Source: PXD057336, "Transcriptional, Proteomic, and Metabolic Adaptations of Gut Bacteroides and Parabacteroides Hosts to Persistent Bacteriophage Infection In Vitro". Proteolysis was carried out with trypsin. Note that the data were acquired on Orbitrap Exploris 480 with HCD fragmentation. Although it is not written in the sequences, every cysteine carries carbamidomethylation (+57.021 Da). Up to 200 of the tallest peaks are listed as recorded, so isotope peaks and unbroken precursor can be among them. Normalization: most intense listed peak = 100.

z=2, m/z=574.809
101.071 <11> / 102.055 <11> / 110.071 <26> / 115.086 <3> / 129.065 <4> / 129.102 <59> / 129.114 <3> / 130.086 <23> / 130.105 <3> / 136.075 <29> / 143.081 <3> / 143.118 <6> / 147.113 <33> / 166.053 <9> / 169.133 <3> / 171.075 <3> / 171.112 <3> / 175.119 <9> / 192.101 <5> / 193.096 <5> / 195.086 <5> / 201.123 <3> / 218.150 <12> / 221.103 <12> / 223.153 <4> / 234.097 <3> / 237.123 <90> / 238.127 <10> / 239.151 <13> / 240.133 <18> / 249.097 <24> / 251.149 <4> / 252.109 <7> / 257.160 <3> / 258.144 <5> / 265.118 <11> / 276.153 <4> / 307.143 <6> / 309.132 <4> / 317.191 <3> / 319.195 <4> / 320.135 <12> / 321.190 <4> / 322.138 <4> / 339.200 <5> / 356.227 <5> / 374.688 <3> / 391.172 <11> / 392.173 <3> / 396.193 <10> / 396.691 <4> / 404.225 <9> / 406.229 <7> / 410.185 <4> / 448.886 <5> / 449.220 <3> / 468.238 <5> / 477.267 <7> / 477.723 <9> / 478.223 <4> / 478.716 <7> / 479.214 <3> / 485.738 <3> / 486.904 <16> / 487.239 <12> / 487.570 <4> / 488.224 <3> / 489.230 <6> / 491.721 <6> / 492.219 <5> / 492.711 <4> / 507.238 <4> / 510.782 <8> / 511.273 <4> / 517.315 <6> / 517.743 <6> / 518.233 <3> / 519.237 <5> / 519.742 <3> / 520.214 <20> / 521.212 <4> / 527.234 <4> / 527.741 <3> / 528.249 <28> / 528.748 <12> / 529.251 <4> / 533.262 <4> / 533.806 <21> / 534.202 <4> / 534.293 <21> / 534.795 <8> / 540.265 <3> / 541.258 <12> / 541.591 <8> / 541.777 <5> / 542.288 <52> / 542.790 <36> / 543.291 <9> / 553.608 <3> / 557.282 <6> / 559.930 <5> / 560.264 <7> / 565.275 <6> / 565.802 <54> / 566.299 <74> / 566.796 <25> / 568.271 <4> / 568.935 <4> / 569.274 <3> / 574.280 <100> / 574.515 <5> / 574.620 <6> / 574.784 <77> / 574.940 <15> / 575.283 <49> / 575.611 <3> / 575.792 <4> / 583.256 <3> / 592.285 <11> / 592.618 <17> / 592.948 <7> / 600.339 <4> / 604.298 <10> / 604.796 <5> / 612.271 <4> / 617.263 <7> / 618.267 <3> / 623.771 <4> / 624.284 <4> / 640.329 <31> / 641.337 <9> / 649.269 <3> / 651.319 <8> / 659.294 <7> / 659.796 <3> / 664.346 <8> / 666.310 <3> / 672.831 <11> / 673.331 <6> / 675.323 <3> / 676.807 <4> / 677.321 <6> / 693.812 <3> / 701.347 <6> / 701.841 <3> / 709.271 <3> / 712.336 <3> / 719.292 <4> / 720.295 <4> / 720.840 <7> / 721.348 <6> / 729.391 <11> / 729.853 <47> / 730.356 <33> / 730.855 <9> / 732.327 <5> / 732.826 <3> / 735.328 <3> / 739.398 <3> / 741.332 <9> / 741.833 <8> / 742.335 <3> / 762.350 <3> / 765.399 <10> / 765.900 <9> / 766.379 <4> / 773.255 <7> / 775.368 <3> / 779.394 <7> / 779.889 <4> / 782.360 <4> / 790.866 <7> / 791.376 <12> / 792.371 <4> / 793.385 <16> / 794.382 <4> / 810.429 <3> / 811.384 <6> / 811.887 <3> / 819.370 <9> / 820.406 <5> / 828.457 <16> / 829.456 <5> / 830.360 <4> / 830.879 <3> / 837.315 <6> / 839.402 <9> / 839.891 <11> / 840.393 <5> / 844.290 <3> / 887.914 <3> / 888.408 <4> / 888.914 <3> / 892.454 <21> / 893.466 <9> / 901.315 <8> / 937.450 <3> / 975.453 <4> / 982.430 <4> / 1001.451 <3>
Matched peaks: y1 +R (175.119), y3 +AA (317.191), y4 +S (404.225), y5 +L (517.315), y6 +M[Oxidation] (664.346), y7 +E (793.385), y8 +V (892.454), y9 2+ +K (510.782), b2 +QK (257.160), b3 +V (356.227), y7-CH4SO (729.391), y7-H2O (775.368), y8-CH4SO (828.457), b2-H2O (239.151), b2-NH3 (240.133), b3-NH3 (339.200), b4-NH3 (468.238), a1 (101.071), precursor-H2O 2+ (565.802), precursor-NH3 2+ (566.299), imm(E) (102.055), imm(R) (129.114), precursor-NH3 2+ 13C (566.796), y7 13C (794.382), y8-CH4SO 13C (829.456)
Proposed peptides:
1. QKVEM[Oxidation]LSAAR, 99%
Formula: C47H85N15O16S | Calculated monoisotopic mass: 1147.6019 Da | Observed mass: 1147.603 Da